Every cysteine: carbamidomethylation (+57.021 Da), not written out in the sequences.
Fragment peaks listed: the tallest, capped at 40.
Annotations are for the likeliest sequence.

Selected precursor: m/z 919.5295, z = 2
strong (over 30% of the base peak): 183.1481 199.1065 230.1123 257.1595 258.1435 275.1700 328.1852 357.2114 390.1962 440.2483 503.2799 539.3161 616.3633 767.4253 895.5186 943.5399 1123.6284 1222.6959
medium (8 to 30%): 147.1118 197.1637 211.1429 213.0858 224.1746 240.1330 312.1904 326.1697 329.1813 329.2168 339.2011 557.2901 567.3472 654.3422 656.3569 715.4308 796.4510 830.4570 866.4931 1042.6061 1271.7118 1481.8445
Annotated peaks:
mz,ion
147.1118,y1
183.1481,internal PI-CO
211.1429,internal PI
213.0858,internal DP
224.1746,b2-H2O
230.1123,internal TQ
257.1595,y2-H2O
258.1435,y2-NH3
275.1700,y2
312.1904,internal PIT
326.1697,internal IDP
328.1852,internal VLD
329.1813,internal TQV
329.2168,a3
339.2011,b3-H2O
357.2114,b3
390.1962,y3
440.2483,internal PITQ
503.2799,y4
539.3161,internal PITQV
567.3472,b5
616.3633,y5
715.4308,y6
796.4510,b7
830.4570,y7
895.5186,b8
943.5399,y8
1042.6061,y9
1123.6284,b10
1222.6959,b11
1271.7118,y11
1481.8445,y13
Sequence: KIDPITQVLDVILDQK
How sure: near certain, 99%
Formula: C83H144N20O26
Calculated monoisotopic mass: 1837.0561 Da
Mass error: -6.3 ppm
Intensity explained: 83%
From protein: Pyruvate dehydrogenase E1 component subunit alpha (pdhA, A5FJN8)
Position in protein: 264-279
Taxon: Flavobacterium johnsoniae
Precursor neutral mass: 1837.044 Da
Residues the ladder does not order: K1-D3, P4-I5, T6-Q7

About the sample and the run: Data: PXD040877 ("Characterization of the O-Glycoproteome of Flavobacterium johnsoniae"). Sample origin: Flavobacterium johnsoniae UW101. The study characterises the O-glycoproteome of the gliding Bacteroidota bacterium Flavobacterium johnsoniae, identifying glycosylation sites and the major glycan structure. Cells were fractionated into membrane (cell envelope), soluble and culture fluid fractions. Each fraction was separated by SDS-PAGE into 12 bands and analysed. Experimental condition: strain: UW101; material: soluble fraction; extract: SDS-PAGE gel bands, trypsin digest. Digestion enzyme: trypsin. The instrument used was Orbitrap Fusion Lumos.